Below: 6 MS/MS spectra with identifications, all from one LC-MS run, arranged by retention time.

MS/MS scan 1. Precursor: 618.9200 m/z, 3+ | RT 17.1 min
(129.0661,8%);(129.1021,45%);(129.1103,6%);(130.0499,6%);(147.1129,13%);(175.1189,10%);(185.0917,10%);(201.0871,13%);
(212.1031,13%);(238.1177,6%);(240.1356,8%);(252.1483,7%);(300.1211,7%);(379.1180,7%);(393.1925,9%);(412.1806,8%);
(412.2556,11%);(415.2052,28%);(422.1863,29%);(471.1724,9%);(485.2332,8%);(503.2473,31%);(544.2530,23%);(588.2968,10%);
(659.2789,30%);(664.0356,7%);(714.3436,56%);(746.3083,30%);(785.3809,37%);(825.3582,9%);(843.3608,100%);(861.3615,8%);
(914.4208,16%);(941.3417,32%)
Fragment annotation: 175.12 (y1), 941.34 (y8), 471.17 (y8++), 503.25 (b5), 714.34 (b7), 785.38 (b8), 393.19 (b8++), 914.42 (b9), 415.21 (y4-H3PO4), 544.25 (y5-H3PO4), 659.28 (y6-H3PO4), 746.31 (y7-H3PO4), 843.36 (y8-H3PO4), 422.19 (y8-H3PO4++), 485.23 (b5-H2O), 185.09 (int(SP)), 201.09 (int(AE)), 212.10 (int(PN)), 300.12 (int(PSD)), 412.18 (int(PNAE))
Interpretation: KAESSPNAEPSDEGNS(ph)R
Conf.: very high, 99%
Chemical formula: C69H112N23O35P
Calculated monoisotopic mass: 1853.7429 Da
Backbone bonds with an ion: 5 of 16
Stretches of unproven order: K1-S5, P6-N7, P10-S16

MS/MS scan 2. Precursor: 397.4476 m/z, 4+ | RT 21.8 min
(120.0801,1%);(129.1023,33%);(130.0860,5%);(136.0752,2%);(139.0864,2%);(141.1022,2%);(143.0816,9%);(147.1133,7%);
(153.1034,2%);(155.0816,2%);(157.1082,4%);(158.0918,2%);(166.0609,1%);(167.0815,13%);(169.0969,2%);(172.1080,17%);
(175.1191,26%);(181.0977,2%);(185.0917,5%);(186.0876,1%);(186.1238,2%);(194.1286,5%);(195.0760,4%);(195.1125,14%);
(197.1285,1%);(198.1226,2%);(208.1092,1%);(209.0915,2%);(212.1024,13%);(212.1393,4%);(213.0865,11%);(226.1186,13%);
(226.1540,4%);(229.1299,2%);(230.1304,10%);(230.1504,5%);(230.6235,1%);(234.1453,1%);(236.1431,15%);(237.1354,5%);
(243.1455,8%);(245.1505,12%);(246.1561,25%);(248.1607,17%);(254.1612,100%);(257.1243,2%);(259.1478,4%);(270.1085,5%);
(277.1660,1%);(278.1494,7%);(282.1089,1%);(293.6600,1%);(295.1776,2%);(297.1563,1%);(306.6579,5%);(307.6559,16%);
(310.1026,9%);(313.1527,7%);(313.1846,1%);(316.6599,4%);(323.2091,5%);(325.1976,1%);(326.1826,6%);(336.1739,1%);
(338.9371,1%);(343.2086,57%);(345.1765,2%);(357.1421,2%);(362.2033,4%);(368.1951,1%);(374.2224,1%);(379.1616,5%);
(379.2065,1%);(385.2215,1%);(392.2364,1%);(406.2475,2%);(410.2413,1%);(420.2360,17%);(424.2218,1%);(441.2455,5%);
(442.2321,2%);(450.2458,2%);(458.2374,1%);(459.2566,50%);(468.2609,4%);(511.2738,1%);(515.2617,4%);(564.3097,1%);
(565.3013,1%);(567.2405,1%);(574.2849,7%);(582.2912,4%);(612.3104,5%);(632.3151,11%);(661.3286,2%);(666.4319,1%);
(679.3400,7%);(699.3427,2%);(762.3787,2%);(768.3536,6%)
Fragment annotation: 175.12 (y1), 246.16 (y2), 343.21 (y3), 172.11 (y3++), 458.24 (y4), 515.26 (y5), 612.31 (y6), 306.66 (y6++), 699.34 (y7), 511.27 (y10++), 143.08 (b2), 257.12 (b3), 385.22 (b4), 157.11 (y1-H2O), 158.09 (y1-NH3), 325.20 (y3-H2O), 326.18 (y3-NH3), 368.20 (b4-NH3), 468.26 (b5-H3PO4), 229.13 (a3), 270.11 (int(PGD)), 295.18 (int(PKS-H2O)), 313.18 (int(PKS)), 323.21 (int(PPK)), 357.14 (int(SPGD)), 410.24 (int(PPKS)), 582.29 (int(PKSPGD))
Interpretation: AANKT(ph)PPKSPGDPAR
Conf.: very high, 98%
Chemical formula: C64H108N21O24P
Calculated monoisotopic mass: 1585.7614 Da
Backbone bonds with an ion: 11 of 14
Stretches of unproven order: P6-K8

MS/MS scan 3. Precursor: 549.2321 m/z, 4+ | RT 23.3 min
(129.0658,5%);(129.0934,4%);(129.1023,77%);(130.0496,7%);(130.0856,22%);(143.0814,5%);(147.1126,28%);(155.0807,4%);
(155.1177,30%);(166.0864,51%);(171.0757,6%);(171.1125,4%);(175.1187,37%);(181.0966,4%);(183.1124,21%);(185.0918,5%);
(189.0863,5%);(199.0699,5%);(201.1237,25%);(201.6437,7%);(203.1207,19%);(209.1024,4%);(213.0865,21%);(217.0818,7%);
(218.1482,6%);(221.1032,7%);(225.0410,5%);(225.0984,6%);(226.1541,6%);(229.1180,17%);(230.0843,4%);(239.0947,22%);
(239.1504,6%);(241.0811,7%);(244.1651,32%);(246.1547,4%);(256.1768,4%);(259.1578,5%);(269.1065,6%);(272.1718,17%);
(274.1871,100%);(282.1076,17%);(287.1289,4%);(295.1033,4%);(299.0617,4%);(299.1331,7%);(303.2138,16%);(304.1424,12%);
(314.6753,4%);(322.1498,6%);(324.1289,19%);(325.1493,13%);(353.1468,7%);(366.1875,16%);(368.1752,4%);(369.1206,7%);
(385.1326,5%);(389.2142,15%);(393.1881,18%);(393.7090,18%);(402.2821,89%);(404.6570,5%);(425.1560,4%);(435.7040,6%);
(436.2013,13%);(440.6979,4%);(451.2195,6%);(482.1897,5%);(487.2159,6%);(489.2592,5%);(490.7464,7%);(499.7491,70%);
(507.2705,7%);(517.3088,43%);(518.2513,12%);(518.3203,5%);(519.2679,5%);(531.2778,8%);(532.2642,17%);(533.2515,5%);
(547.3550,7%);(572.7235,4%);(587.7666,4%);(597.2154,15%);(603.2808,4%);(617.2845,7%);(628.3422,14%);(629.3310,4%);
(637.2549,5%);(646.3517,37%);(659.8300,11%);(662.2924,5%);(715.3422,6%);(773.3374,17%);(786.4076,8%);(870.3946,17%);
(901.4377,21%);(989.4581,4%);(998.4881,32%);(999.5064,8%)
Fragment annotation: 147.11 (y1), 303.21 (y2), 402.28 (y3), 201.64 (y3++), 517.31 (y4), 259.16 (y4++), 646.35 (y5), 129.10 (y1-H2O), 130.09 (y1-NH3), 628.34 (y5-H2O), 629.33 (y5-NH3), 314.68 (y5-H2O++), 786.41 (y7-H3PO4), 393.71 (y7-H3PO4++), 901.44 (y8-H3PO4), 451.22 (y8-H3PO4++), 998.49 (y9-H3PO4), 499.75 (y9-H3PO4++), 183.11 (b2-CH4SO)
Interpretation: VM(ox)HTQC(cam)HSTPDS(ph)AEDVRK
Conf.: high, 90%
Chemical formula: C84H137N28O35PS2
Calculated monoisotopic mass: 2192.8980 Da
Backbone bonds with an ion: 5 of 17
Stretches of unproven order: V1-A13

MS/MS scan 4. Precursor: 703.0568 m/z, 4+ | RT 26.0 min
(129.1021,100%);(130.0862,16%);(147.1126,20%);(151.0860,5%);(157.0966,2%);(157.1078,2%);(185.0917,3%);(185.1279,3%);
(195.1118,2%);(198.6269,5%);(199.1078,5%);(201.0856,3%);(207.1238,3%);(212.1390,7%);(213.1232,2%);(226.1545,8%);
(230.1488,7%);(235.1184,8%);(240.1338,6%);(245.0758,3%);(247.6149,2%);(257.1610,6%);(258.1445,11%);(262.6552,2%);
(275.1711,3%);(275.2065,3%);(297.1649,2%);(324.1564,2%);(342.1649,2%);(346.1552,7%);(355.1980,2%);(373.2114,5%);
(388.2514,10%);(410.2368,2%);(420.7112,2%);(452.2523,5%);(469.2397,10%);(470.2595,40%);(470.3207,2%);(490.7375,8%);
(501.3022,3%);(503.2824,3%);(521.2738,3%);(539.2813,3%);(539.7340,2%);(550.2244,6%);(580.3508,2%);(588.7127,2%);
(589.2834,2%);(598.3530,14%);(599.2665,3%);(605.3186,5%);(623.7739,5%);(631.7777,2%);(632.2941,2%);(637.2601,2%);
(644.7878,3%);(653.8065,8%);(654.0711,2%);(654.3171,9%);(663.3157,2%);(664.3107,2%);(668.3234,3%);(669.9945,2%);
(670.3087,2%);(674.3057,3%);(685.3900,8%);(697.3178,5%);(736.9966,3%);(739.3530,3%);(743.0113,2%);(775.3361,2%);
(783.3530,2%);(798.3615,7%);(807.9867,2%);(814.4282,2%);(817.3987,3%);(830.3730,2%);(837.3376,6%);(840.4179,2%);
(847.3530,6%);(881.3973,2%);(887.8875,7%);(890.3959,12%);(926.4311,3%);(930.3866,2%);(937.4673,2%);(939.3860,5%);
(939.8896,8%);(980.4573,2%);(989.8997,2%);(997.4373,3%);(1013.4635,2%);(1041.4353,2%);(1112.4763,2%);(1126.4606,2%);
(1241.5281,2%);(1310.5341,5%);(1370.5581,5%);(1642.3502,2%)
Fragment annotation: 147.11 (y1), 275.17 (y2), 388.25 (y3), 503.28 (y4), 840.42 (y7), 420.71 (y7++), 937.47 (y8), 469.24 (y8++), 817.40 (y14++), 674.31 (y18+++), 157.11 (b2++), 247.61 (b3++), 588.71 (b9++), 807.99 (b20+++), 129.10 (y1-H2O), 130.09 (y1-NH3), 257.16 (y2-H2O), 258.14 (y2-NH3), 589.28 (y10-H2O++), 198.63 (b3-H3PO4++), 262.66 (b4-H3PO4++), 346.16 (b5-H3PO4++), 887.89 (b15-H3PO4++), 550.22 (int(PHAED))
Interpretation: RRT(ph)QS(ph)SGQDGRPQEEPHAEDLQK
Conf.: high, 90%
Could also be: RRT(ph)QSS(ph)GQDGRPQEEPHAEDLQK [very low, 10%]
The peaks do not settle the modification site.
Chemical formula: C106H175N39O47P2
Calculated monoisotopic mass: 2808.1978 Da
Backbone bonds with an ion: 10 of 22
Stretches of unproven order: Q4-S5, S6-D9, G10-E15, H17-E19

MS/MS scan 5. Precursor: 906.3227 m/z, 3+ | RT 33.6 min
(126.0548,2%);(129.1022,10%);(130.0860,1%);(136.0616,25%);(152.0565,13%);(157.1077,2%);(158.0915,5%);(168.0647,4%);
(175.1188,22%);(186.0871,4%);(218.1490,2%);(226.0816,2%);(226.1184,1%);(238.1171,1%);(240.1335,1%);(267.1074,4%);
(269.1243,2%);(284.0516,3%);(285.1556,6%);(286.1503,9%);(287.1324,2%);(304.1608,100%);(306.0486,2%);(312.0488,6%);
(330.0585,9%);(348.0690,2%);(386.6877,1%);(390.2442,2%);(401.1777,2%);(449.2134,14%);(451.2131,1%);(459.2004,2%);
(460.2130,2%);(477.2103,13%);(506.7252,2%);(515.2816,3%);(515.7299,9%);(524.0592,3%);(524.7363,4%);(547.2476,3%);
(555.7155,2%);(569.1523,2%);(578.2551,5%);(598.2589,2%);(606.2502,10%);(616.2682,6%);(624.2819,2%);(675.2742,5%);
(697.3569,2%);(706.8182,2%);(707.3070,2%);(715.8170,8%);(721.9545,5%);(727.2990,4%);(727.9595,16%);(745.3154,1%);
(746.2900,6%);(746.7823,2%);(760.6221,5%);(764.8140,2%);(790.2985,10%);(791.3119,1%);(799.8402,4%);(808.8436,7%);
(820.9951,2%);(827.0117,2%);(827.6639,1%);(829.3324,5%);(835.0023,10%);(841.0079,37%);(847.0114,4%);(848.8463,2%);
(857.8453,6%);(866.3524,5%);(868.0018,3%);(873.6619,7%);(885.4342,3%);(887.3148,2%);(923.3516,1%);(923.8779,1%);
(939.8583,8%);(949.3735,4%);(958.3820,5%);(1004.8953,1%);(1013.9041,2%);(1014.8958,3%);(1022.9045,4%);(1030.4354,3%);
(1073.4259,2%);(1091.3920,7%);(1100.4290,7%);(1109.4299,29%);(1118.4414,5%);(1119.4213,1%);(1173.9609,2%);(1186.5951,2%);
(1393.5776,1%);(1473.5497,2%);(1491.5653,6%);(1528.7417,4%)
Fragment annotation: 175.12 (y1), 304.16 (y2), 547.25 (y4), 764.81 (y11++), 857.85 (y13++), 477.21 (b4), 606.25 (b5), 157.11 (y1-H2O), 158.09 (y1-NH3), 286.15 (y2-H2O), 287.13 (y2-NH3), 401.18 (y3-H2O), 616.27 (y5-H3PO4), 386.69 (y6-H3PO4++), 451.21 (y7-H3PO4++), 1030.44 (y8-H3PO4), 515.73 (y8-H3PO4++), 555.72 (y8-H2O++), 715.82 (y11-H3PO4++), 808.84 (y13-H3PO4++), 848.85 (y13-H2O++), 866.35 (y14-H3PO4++), 923.88 (y15-H3PO4++), 459.20 (b4-H2O), 675.27 (b6-H3PO4), 790.30 (b7-H3PO4), 1091.39 (b10-H3PO4), 1491.57 (b13-H3PO4), 746.29 (b13-H3PO4++), 449.21 (a4), 578.26 (a5), 873.66 (precursor-H3PO4+++), 267.11 (int(HE))
Interpretation: (pyro)-QLDHES(ph)DDADREDEERS(ph)QDER
Conf.: very high, 99%
Chemical formula: C98H151N33O54P2
Calculated monoisotopic mass: 2715.9559 Da
Backbone bonds with an ion: 7 of 20
Stretches of unproven order: Q1-H4, S6-D8, A9-D10, R11-S17, Q18-D19

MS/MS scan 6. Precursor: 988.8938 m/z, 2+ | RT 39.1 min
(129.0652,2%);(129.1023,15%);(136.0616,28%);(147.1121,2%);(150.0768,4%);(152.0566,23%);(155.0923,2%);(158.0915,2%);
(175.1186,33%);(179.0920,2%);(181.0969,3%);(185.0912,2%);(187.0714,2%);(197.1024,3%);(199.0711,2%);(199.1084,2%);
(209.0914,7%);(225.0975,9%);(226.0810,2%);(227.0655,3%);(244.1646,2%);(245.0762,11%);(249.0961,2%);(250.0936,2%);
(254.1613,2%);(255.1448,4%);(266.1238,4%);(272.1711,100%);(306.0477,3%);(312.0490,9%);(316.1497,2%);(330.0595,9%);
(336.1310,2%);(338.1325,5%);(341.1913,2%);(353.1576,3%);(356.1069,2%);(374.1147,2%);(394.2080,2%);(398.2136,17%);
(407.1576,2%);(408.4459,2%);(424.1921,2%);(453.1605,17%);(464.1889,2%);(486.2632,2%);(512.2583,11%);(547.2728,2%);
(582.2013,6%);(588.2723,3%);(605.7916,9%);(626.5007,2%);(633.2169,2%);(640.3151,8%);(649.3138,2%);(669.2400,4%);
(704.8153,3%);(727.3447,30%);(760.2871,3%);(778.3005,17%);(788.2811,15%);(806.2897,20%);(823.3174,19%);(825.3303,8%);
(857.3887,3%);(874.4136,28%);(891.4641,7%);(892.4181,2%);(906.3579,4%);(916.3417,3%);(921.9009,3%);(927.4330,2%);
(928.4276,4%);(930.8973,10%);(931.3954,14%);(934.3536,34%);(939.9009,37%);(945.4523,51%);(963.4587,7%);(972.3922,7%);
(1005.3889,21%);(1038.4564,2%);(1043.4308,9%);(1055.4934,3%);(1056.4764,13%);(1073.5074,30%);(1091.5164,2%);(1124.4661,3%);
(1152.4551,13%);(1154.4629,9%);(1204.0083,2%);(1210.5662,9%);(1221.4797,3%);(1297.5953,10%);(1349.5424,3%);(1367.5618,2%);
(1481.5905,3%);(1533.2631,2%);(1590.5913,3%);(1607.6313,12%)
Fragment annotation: 175.12 (y1), 272.17 (y2), 825.33 (y7), 972.39 (y8), 1043.43 (y9), 209.09 (b2), 338.13 (b3), 453.16 (b4), 582.20 (b5), 669.24 (b6), 806.29 (b7), 934.35 (b8), 1005.39 (b9), 1152.46 (b10), 1367.56 (b12), 1481.59 (b13), 158.09 (y1-NH3), 254.16 (y2-H2O), 255.14 (y2-NH3), 341.19 (y3-H3PO4), 398.21 (y4-H3PO4), 512.26 (y5-H3PO4), 640.32 (y6-H3PO4), 727.34 (y7-H3PO4), 874.41 (y8-H3PO4), 945.45 (y9-H3PO4), 1073.51 (y10-H3PO4), 1154.46 (y10-NH3), 1210.57 (y11-H3PO4), 605.79 (y11-H3PO4++), 1297.60 (y12-H3PO4), 788.28 (b7-H2O), 916.34 (b8-H2O), 1221.48 (b11-H2O), 1349.54 (b12-H2O), 1607.63 (b15-H3PO4), 181.10 (a2), 778.30 (a7), 906.36 (a8), 1124.47 (a10), 939.90 (precursor-H3PO4++), 197.10 (int(SH-CO)), 225.10 (int(SH)), 227.07 (int(ED-H2O)), 245.08 (int(ED)), 266.12 (int(HQ)), 353.16 (int(SHQ)), 424.19 (int(SHQA))
Interpretation: (pyro)-QPEDESHQAFSQNGS(ph)PR
Conf.: very high, 99%
Chemical formula: C78H114N25O34P
Calculated monoisotopic mass: 1975.7698 Da
Backbone bonds with an ion: 13 of 16
Stretches of unproven order: Q1-P2, S11-Q12, G14-S15

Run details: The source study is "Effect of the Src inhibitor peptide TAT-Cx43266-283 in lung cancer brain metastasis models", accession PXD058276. Taxon: Mus musculus. Lysis in 8 M urea/HEPES with phosphatase inhibitors, reduction with DTT, alkylation with iodoacetamide, immobilized trypsin digestion, AssayMAP Bravo desalting and TiO2 phosphopeptide enrichment; LC-MS/MS on a Q Exactive. Sample details: extract: phosphopeptides (titanium dioxide enrichment). The digestion used trypsin. Spectrometer: Q Exactive.